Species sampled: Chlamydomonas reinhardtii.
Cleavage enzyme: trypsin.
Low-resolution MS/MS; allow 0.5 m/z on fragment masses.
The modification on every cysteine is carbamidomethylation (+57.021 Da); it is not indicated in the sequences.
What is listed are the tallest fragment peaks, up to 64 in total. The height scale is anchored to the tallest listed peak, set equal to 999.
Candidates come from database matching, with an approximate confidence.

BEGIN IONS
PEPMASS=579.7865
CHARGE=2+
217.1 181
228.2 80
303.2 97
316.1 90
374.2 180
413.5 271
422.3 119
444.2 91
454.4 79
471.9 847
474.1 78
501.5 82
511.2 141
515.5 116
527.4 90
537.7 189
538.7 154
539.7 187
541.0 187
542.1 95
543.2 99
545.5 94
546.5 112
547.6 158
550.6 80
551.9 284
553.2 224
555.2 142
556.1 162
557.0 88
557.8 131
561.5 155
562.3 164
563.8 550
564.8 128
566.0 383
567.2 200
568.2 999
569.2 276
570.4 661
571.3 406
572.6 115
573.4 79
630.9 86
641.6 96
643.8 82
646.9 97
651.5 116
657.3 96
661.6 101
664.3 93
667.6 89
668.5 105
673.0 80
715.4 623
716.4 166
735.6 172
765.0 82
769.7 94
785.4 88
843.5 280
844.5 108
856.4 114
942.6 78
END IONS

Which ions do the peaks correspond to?
b2 217.1
y2-H2O 228.2
y3 303.2
b3 316.1
y4 374.2
y8^2+ 422.3
b4 444.2
y9^2+ 471.9
y5 511.2
y6 568.2
y6 13C 569.2
p-H2O^2+ 570.4
y7 715.4
y7 13C 716.4
b7 785.4
y8 843.5
y8 13C 844.5
b8 856.4
y9 942.6

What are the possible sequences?
SEVQFGHAGAR
Probability correct: 0.99
Next best: nothing close